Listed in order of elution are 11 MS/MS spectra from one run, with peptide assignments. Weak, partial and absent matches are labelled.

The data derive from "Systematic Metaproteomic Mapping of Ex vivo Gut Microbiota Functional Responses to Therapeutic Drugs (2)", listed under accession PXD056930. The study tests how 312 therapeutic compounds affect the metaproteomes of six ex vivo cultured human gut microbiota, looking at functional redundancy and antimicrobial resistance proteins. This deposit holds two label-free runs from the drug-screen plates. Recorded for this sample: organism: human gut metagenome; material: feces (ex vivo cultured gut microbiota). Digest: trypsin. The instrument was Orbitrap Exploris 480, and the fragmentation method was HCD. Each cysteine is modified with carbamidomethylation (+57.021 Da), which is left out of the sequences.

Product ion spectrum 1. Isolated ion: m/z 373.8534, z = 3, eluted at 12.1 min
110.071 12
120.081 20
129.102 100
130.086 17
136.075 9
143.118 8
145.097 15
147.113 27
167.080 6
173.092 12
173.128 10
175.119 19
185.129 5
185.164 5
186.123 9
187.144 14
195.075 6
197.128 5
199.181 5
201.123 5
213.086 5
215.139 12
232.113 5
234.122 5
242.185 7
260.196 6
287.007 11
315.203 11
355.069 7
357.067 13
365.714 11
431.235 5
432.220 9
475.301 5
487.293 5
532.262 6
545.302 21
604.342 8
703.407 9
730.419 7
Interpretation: EEMGKLQER [0.90]
Mods: none | Intensity explained: 15% | Cleavage: one end was not made by the enzyme | Residues whose order the peaks leave open: G4-K5, Q7-E8
Marked peaks: 175.119 -> y1+, 365.714 -> y6++, 431.235 -> y7++, 432.220 -> y3+, 545.302 -> y4+, 730.419 -> y6+

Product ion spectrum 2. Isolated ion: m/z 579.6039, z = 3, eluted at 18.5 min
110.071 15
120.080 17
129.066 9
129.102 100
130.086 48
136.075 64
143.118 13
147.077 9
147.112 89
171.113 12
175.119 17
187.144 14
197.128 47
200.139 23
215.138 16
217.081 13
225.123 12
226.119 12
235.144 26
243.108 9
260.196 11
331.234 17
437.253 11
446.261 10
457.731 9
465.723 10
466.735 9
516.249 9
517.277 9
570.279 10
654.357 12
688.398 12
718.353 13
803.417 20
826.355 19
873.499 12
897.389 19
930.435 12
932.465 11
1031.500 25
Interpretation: VYEGDAAPEKCPLCK [0.60]
Marked peaks: 129.102 -> y1-H2O+, 130.086 -> y1-NH3+, 136.075 -> immonium Y, 147.112 -> y1+, 235.144 -> a2+, 516.249 -> y8++, 517.277 -> y4+, 1031.500 -> y8+

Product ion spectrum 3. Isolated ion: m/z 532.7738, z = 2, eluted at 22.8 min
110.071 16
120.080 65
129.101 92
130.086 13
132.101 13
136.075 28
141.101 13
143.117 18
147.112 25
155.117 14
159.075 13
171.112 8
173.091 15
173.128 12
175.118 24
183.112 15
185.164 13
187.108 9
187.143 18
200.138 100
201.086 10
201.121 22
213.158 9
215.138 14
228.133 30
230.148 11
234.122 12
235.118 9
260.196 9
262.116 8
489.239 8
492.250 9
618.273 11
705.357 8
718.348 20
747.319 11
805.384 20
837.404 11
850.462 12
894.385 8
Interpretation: no reliable match

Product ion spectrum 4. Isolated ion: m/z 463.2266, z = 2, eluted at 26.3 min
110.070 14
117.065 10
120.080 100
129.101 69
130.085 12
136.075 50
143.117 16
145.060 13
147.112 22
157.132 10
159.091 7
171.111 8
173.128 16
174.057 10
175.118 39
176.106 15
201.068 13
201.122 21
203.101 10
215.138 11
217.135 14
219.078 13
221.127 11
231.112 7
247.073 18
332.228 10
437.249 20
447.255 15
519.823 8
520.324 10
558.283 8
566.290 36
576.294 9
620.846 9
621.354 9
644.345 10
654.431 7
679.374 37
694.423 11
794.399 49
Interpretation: MDIEYVR [0.99]
Mods: none | Intensity explained: 34% | Residues whose order the peaks leave open: Y5-V6
Marked peaks: 136.075 -> immonium Y, 175.118 -> y1+, 219.078 -> a2+, 247.073 -> b2+, 437.249 -> y3+, 566.290 -> y4+, 679.374 -> y5+, 794.399 -> y6+

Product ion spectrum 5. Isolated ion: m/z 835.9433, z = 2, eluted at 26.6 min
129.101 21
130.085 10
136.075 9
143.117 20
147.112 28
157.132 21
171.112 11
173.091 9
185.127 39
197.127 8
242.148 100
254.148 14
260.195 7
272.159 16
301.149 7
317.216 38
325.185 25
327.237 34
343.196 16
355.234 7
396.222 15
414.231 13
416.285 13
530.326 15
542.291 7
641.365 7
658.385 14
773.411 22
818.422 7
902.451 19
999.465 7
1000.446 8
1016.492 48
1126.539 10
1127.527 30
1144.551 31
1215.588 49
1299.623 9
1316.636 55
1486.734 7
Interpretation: none found

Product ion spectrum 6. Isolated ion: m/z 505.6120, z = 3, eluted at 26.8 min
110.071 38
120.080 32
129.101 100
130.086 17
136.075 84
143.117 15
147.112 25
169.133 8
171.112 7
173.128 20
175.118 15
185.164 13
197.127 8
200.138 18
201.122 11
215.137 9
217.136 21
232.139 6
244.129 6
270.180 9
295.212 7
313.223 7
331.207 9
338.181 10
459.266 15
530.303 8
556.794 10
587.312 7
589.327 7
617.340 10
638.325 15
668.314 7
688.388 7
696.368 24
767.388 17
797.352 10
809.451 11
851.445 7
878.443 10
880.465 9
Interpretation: SLHPTKYAEELVK [0.99]
Mods: none | Intensity explained: 51% | Cleavage: one end was not made by the enzyme | Residues whose order the peaks leave open: S1-L2, P4-K6, E9-V12
Marked peaks: 110.071 -> immonium H, 129.101 -> y1-H2O+, 130.086 -> y1-NH3+, 136.075 -> immonium Y, 147.112 -> y1+, 173.128 -> a2+, 201.122 -> b2+, 338.181 -> b3+, 589.327 -> y10++, 617.340 -> y5+, 688.388 -> y6+, 851.445 -> y7+, 880.465 -> b8-H2O+

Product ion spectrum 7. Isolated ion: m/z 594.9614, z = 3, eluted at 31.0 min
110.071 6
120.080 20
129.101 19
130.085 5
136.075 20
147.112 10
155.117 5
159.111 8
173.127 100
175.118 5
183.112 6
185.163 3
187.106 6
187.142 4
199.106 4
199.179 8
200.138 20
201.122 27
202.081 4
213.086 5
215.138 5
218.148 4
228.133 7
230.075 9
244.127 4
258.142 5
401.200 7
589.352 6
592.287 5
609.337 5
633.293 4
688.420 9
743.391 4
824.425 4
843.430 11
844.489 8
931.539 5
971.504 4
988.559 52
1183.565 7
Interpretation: NLSVGEPDFNTPDHIK [0.90]
Mods: none | Intensity explained: 25% | Cleavage: one end was not made by the enzyme | Residues whose order the peaks leave open: N1-L2, S3-E6, P7-F9, N10-T11, P12-I15
Marked peaks: 110.071 -> immonium H, 120.080 -> immonium F, 129.101 -> y1-H2O+, 130.085 -> y1-NH3+, 147.112 -> y1+, 200.138 -> a2+, 228.133 -> b2+, 244.127 -> int(SVG), 592.287 -> y10++, 609.337 -> y5+, 824.425 -> y7+, 1183.565 -> y10+

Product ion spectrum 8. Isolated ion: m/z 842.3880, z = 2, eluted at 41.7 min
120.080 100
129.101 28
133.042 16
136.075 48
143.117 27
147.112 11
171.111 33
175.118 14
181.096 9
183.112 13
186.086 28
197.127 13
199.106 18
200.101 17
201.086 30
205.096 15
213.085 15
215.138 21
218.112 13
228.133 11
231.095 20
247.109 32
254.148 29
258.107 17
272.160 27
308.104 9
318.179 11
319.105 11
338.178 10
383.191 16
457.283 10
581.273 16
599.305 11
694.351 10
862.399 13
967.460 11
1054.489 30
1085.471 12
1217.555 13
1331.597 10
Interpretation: GITEPTPTFSACFGQA [0.80]
Marked peaks: 120.080 -> immonium F, 133.042 -> immonium C(cam), 143.117 -> a2+, 171.111 -> b2+, 200.101 -> y2-H2O+, 201.086 -> y2-NH3+, 218.112 -> y2+, 254.148 -> b3-H2O+, 258.107 -> y3-NH3+, 272.160 -> b3+, 319.105 -> int(SAC), 383.191 -> b4-H2O+, 599.305 -> b6+, 1085.471 -> y10+

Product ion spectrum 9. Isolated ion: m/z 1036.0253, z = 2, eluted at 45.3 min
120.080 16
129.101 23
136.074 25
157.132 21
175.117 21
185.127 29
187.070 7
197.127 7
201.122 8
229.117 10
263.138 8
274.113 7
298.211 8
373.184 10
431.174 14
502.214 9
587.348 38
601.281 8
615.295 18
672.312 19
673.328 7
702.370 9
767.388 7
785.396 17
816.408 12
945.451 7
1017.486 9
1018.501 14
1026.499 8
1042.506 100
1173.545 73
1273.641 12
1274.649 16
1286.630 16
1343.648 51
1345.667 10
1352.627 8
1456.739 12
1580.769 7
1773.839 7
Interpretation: AIIDSDLGIMPENN[Deamidated]GEIIR [0.99]
Mods: deamidation on N14 | Intensity explained: 70% | Residues whose order the peaks leave open: A1-I2, D4-D6, G15-I18
Marked peaks: 157.132 -> a2+, 175.117 -> y1+, 185.127 -> b2+, 187.070 -> int(GE), 201.122 -> int(ID-CO), 229.117 -> int(ID), 298.211 -> b3+, 431.174 -> int(IDSD), 587.348 -> y5+, 615.295 -> b6+, 702.370 -> y6+, 767.388 -> b8-H2O+, 785.396 -> b8+, 816.408 -> y7+, 945.451 -> y8+, 1042.506 -> y9+, 1173.545 -> y10+, 1286.630 -> y11+, 1343.648 -> y12+, 1352.627 -> b13-NH3+, 1456.739 -> y13+, 1773.839 -> y16+

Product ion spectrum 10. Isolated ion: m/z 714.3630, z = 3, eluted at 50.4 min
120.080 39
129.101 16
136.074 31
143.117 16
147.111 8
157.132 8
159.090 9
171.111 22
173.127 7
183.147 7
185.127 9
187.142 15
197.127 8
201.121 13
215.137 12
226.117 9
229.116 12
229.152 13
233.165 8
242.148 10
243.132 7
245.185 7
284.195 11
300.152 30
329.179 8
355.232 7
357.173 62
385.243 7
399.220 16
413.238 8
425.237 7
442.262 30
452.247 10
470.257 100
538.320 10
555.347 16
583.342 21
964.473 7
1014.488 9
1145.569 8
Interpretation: ITINDRDIDN[Deamidated]YFGLETLK [0.15]; ITIN[Deamidated]DRDIDNYFGLETLK [0.10]
The site of the modification is ambiguous.
Marked peaks for the first candidate: 120.080 -> immonium F, 129.101 -> y1-H2O+, 136.074 -> immonium Y, 147.111 -> y1+, 187.142 -> a2+, 197.127 -> b2-H2O+, 215.137 -> b2+, 425.237 -> b4-NH3+, 442.262 -> b4+, 1014.488 -> y17++

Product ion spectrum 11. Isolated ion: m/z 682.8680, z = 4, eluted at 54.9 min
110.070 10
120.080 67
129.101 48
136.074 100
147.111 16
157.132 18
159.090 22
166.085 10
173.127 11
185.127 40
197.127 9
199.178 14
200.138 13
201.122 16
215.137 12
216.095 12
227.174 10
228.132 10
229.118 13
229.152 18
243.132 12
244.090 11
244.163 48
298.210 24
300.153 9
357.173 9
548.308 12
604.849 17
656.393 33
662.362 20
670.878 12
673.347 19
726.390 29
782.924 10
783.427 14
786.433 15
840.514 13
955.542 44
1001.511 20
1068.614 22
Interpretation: KATLKPEGQAALDQLYSQLSNLDPK [0.90]
Mods: none | Intensity explained: 46% | Cleavage: one end was not made by the enzyme | Residues whose order the peaks leave open: K1-A2, T3-A11, S17-Q18, S20-D23
Marked peaks: 129.101 -> y1-H2O+, 136.074 -> immonium Y, 147.111 -> y1+, 200.138 -> b2+, 244.163 -> y2+, 300.153 -> int(ALD), 357.173 -> int(LDQ), 548.308 -> b11++, 604.849 -> b12++, 662.362 -> b13++, 673.347 -> y6+, 726.390 -> b14++, 782.924 -> b15++, 783.427 -> b15++ iso1, 786.433 -> y7+, 1001.511 -> y9+